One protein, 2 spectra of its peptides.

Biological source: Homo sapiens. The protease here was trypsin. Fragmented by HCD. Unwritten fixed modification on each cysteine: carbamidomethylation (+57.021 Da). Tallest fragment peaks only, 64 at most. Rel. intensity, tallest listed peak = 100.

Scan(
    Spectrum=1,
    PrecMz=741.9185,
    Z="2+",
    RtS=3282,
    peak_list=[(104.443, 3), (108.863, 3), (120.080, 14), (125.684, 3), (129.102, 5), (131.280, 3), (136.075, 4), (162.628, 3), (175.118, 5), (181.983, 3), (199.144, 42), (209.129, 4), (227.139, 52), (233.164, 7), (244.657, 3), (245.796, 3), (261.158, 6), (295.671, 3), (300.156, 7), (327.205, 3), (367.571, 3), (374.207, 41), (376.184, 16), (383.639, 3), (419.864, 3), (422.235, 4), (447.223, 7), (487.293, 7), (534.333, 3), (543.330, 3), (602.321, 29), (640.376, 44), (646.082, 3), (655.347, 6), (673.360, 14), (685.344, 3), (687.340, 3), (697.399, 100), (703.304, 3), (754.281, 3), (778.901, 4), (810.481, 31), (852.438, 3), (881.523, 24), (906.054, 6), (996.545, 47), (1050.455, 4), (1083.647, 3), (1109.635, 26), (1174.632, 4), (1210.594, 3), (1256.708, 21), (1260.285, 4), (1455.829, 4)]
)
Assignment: [Acetyl]-ALFLDALGPPAVTR, probability 99%
Fragment matches: imm. F at 120.080; y1 at 175.118; a2 at 199.144; b2-H2O at 209.129; b2 at 227.139; int(LF-CO) at 233.164; int(LF) at 261.158; int(LDA) at 300.156; b3 at 374.207; int(FLD) at 376.184; int(FLDA) at 447.223; b4 at 487.293; y5 at 543.330; b5 at 602.321; y6 at 640.376; b6-H2O at 655.347; b6 at 673.360; y7 at 697.399; y8 at 810.481; y9 at 881.523; y10 at 996.545; y11 at 1109.635; y12 at 1256.708

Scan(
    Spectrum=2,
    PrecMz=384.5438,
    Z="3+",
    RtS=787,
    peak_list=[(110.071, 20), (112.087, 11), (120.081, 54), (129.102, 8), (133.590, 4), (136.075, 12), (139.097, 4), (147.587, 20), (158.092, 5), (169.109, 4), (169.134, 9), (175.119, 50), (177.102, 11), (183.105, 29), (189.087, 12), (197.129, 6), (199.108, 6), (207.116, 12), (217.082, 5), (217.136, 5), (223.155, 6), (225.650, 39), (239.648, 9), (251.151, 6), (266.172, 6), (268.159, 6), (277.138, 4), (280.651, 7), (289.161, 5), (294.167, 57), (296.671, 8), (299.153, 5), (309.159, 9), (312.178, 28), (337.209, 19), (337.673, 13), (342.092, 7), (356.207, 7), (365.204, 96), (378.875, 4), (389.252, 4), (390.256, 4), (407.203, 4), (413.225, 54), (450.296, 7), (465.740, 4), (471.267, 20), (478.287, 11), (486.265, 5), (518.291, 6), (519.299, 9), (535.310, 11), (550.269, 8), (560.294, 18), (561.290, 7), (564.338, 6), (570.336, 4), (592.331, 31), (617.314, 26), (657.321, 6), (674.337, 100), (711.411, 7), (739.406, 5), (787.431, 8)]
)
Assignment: RHALGGFTHR, probability 99%
Fragment matches: imm. H at 110.071; imm. R-NH3 at 112.087; imm. F at 120.081; b2++ at 147.587; y1-NH3 at 158.092; y1 at 175.119; b3++ at 183.105; y3++ at 207.116; b4++ at 239.648; a2 at 266.172; b5++ at 268.159; b2-NH3 at 277.138; y4++ at 280.651; b2 at 294.167; b6++ at 296.671; y5++ at 309.159; y2 at 312.178; a3 at 337.209; y6++ at 337.673; b3 at 365.204; y3 at 413.225; a4 at 450.296; b4 at 478.287; b5 at 535.310; y4 at 560.294; a6 at 564.338; b6 at 592.331; y5 at 617.314; y6 at 674.337; b7 at 739.406

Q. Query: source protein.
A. Inhibin alpha chain (INHA, P05111).

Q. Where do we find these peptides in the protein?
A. ALFLDALGPPAVTR (35-48), RHALGGFTHR (61-70).

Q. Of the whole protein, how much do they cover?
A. 7%, that is 24 of 366 residues.